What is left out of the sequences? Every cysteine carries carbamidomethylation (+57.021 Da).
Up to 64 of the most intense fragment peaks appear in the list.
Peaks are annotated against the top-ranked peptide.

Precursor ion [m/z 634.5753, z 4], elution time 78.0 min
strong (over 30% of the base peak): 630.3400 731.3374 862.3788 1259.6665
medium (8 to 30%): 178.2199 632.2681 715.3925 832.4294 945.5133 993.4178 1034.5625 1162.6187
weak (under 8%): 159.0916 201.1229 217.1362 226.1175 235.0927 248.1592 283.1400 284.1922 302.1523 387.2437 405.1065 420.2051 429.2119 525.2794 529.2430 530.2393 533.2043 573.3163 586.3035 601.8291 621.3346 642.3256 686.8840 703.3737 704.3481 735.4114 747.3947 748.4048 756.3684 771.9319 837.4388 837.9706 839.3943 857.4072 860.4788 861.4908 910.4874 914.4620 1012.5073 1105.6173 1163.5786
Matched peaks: 159.09 W immonium | 201.12 int VT | 226.12 b2-H2O+ | 248.16 y2+ | 283.14 int PGAG | 302.15 int MIG | 405.11 int DCE | 525.28 int PGAGK[+114.0429] | 533.20 b4+ | 621.33 y11-H2O++ | 630.34 y11++ | 632.27 b5+ | 686.88 y12++ | 715.39 y13++ | 731.34 b6+ | 735.41 y6+ | 771.93 y14++ | 862.38 b7+ | 993.42 b8+ | 1034.56 y8+ | 1105.62 y9+ | 1162.62 y10+ | 1259.67 y11+
Potential peptides:
  KDCEVVMMIGLPGAGK[+114.0429]TTWVTK (99%)
Molecular formula: C110H183N29O33S3
Mass error: +1.0 ppm
Explained intensity: 67%
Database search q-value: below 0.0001
Species: Homo sapiens
Observed mass: 2534.272 Da
Residues the ladder does not order: K1-E4, G15-K16, T17-V20, T21-K22

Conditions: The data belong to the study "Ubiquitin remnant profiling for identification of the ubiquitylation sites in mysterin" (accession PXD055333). The sample derives from Homo sapiens. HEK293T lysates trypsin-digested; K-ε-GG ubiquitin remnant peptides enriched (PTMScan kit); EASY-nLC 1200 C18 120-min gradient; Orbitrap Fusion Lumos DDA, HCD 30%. Conditions of this sample: strain: HEK293T; material: cells; genotype: mysterin RING finger and RZ finger mutant (H4014N/H4509A) overexpression; extract: K-ε-GG ubiquitin remnant peptide enrichment. Protease: trypsin. These are HCD spectra acquired on Orbitrap Fusion Lumos.